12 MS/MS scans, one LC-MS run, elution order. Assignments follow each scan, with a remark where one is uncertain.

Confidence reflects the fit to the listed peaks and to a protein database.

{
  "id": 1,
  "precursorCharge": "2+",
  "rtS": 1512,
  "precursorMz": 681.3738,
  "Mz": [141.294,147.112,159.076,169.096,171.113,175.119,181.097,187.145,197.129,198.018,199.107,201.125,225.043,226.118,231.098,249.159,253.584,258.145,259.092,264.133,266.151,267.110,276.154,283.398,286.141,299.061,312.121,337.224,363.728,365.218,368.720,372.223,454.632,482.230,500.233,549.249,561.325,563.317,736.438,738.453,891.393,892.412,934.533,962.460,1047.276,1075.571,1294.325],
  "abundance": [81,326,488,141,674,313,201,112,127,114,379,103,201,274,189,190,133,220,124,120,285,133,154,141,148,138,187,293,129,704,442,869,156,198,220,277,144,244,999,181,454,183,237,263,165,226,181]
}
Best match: SAAPTPTPPAVPQK (prob. 0.65); or something unlisted (prob. 0.35)
Assignments: {"y1": 147.112, "b2": 159.076, "y2-NH3": 258.145, "internal PPA": 266.151, "internal PPAV": 365.218, "y7++": 368.720, "y3": 372.223, "internal PTPPAV": 563.317, "y7": 736.438, "y9": 934.533}

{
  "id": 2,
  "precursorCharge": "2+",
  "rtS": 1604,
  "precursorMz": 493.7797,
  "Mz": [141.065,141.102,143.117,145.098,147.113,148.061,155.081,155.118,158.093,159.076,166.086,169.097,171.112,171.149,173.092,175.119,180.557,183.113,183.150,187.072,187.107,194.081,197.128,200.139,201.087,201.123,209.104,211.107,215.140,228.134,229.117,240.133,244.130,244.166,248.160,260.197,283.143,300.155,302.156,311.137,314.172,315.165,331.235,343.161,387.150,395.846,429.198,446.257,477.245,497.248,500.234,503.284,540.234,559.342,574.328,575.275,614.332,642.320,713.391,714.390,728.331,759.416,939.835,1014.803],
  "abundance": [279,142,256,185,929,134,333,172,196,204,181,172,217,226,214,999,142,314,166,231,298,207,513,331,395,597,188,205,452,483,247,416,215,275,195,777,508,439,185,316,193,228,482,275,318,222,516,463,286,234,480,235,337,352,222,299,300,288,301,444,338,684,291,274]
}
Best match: VQAEIDAIK (prob. 0.95)
PTMs: none
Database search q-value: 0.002
Organism: Madurella mycetomatis
Assignments: {"y1": 147.113, "a2": 200.139, "b2-NH3": 211.107, "b2": 228.134, "y2": 260.197, "internal IDA": 300.155, "internal AEI": 314.172, "y3": 331.235, "internal AEID": 429.198, "y4": 446.257, "y5": 559.342, "y7": 759.416}

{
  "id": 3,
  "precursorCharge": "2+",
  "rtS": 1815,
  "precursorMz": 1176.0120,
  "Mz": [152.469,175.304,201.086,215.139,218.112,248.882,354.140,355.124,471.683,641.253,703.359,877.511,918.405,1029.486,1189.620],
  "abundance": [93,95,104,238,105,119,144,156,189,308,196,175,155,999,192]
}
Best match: ELAEQNEYDTEPNDQGEIEK (prob. 0.60); or something unlisted (prob. 0.40)
Assignments: {"internal AE": 201.086, "a2": 215.139, "internal PNDQGE": 641.253, "y6": 703.359, "y9": 1029.486}

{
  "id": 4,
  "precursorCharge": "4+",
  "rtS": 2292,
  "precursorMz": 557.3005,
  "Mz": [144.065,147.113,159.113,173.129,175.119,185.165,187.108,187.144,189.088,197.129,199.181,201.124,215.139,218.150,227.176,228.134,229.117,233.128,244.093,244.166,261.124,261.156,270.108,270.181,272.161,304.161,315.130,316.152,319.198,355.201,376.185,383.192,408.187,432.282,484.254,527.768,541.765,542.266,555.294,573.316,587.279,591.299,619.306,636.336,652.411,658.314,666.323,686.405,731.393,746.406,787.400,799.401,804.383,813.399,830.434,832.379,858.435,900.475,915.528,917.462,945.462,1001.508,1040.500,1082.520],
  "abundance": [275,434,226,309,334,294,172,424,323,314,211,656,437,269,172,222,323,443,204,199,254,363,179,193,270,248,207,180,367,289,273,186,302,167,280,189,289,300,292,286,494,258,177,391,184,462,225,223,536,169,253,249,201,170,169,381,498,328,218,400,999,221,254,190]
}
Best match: VSSSLDRDAIHVTVNEAITAK (prob. 0.90)
PTMs: none
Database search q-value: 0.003
Organism: Madurella mycetomatis
Assignments: {"y1": 147.113, "a2": 159.113, "b2": 187.108, "y2-NH3": 201.124, "y2": 218.150, "y3": 319.198, "y4": 432.282, "b11++": 591.299, "y7": 746.406}

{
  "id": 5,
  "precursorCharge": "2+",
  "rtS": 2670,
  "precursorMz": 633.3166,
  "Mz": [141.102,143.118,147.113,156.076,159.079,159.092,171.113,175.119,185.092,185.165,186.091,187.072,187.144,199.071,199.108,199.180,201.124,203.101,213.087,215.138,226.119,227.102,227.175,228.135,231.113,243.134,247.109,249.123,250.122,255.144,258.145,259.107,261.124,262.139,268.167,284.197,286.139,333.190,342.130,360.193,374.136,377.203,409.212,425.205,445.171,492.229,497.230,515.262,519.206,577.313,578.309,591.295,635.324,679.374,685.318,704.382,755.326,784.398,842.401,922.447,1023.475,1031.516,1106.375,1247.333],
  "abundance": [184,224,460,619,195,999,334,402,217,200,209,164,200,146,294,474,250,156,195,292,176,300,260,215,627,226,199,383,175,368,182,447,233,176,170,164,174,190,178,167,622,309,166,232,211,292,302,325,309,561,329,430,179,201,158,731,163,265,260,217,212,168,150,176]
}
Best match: EFDAVIVDTEK (prob. 0.90)
PTMs: none
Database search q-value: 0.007
Organism: Madurella mycetomatis
Assignments: {"y1": 147.113, "a2": 249.123, "y2-H2O": 258.145, "b2-H2O": 259.107, "internal AVI": 284.197, "internal DAV": 286.139, "b3-H2O": 374.136, "y3": 377.203, "b4-H2O": 445.171, "y4": 492.229, "y5": 591.295, "y6": 704.382}

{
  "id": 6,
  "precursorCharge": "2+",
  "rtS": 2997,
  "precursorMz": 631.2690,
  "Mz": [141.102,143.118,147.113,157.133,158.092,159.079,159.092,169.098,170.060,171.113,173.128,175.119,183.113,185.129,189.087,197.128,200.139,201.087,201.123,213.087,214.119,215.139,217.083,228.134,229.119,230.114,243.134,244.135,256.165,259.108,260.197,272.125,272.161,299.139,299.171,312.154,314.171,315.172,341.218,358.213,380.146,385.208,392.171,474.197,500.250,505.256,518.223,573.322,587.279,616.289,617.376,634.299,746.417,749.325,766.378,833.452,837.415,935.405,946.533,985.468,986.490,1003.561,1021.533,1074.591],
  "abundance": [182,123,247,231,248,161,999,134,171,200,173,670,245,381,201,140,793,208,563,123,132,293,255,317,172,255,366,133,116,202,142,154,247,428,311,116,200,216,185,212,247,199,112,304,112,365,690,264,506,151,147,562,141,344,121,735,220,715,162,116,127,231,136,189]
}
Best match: YYWDEIGC[Carbamidomethyl]R (prob. 0.98)
PTMs: carbamidomethylation on C8
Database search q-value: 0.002
Organism: Madurella mycetomatis
Assignments: {"y1-NH3": 158.092, "W immonium": 159.092, "y1": 175.119, "a2": 299.139, "y3": 392.171, "y4": 505.256, "y5-H2O": 616.289, "y5": 634.299, "y6": 749.325, "y7": 935.405}

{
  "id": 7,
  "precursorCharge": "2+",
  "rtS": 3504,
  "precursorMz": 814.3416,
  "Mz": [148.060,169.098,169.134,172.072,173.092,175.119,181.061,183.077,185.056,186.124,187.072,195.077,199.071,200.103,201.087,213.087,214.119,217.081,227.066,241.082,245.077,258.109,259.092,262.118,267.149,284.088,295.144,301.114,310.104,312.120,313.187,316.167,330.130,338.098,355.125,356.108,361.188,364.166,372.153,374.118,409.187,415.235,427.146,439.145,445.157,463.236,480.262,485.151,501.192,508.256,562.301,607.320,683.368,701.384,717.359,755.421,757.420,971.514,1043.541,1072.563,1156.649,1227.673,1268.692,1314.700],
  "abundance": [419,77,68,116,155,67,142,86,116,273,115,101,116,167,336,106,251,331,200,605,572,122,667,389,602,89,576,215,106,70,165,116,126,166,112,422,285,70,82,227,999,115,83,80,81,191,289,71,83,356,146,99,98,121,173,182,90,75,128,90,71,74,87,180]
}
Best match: FFNVVNGEAEEDEE (prob. 0.80); or something unlisted (prob. 0.20)
Assignments: {"y1": 148.060, "internal GEA": 258.109, "y2-H2O": 259.092, "a2": 267.149, "b2": 295.144, "internal NGE": 301.114, "internal EAE-H2O": 312.120, "internal NVV": 313.187, "internal EAE": 330.130, "internal FNV": 361.188, "internal NGEA": 372.153, "y3-H2O": 374.118, "b3": 409.187, "internal AEED": 445.157, "a4": 480.262, "b4": 508.256, "b5": 607.320}

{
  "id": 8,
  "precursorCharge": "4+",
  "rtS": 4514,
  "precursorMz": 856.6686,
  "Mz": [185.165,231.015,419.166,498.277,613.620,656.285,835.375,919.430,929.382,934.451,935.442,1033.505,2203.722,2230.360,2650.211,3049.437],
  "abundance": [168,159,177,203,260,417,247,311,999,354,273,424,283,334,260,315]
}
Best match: not identified

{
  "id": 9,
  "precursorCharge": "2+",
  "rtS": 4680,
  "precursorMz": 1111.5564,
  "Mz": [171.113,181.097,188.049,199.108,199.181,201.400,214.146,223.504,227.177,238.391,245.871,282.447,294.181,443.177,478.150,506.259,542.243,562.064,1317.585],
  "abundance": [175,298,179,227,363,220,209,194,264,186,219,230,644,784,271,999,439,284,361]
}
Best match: LLGTPTEDVWPGVTSYPDFK (prob. 0.60); or something unlisted (prob. 0.40)
Assignments: {"a2": 199.181, "b2": 227.177, "y2": 294.181, "internal PTED": 443.177, "y4": 506.259, "internal PTEDV": 542.243}

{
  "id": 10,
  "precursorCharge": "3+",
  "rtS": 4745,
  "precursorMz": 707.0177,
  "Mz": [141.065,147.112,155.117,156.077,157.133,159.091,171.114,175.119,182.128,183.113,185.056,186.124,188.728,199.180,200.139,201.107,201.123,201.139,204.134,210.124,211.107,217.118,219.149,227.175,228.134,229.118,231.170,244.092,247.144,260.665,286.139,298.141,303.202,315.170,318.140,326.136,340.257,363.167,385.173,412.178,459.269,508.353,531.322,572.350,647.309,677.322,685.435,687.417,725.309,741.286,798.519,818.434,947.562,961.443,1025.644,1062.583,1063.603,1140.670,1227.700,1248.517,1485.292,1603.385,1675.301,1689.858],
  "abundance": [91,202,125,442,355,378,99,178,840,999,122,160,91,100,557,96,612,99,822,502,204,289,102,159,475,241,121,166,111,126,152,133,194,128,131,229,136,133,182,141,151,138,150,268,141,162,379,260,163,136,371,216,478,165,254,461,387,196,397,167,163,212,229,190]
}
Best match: QVVEGDDQWDFLRDIVGK (prob. 0.90)
PTMs: none
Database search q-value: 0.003
Organism: Madurella mycetomatis
Assignments: {"y1": 147.112, "W immonium": 159.091, "y2-H2O": 186.124, "a2": 200.139, "y2": 204.134, "b2-H2O": 210.124, "b2-NH3": 211.107, "b2": 228.134, "internal VEG": 286.139, "y3": 303.202, "y5": 531.322, "y6": 687.417, "b7-H2O": 725.309, "y8": 947.562, "y9": 1062.583}

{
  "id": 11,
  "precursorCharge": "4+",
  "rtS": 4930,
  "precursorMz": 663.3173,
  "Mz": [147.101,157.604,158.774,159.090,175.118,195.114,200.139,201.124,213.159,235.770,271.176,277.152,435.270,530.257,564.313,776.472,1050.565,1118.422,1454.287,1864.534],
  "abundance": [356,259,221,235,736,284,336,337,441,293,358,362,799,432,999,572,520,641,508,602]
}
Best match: FSDVHGC[Carbamidomethyl]DEAKEELQELVEFLR (prob. 0.60); or something unlisted (prob. 0.40)
Assignments: {"y1": 175.118, "internal AK": 200.139, "internal LV": 213.159, "y2-NH3": 271.176, "y3": 435.270, "y4": 564.313, "y6": 776.472, "b10": 1118.422}

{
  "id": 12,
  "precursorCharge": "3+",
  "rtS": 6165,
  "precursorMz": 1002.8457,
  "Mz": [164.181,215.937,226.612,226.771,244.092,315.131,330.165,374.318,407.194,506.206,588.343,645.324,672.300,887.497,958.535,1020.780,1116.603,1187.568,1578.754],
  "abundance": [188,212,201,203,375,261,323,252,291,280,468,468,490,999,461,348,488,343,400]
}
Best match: VINEAPTQVMDIFVFGEGTAGELGLGSVR (prob. 0.60); or something unlisted (prob. 0.40)
Assignments: {"internal GEG": 244.092, "internal NEA": 315.131, "y6": 588.343, "internal PTQVMD": 672.300, "y9": 887.497, "y10": 958.535, "y12": 1116.603}

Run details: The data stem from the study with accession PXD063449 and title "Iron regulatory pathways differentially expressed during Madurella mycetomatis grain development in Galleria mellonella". The sample derives from Madurella mycetomatis. The sample: strain: MM55; material: mycelia; treatment: iron limitation; time: 7 days; medium: iron-deplete yeast nitrogen base with glucose and glutamine, pH 6.5; extract: SDS lysate, FASP tryptic digest. The protein sample was treated with trypsin for digestion. Spectra were acquired by HCD fragmentation; the instrument was Q Exactive.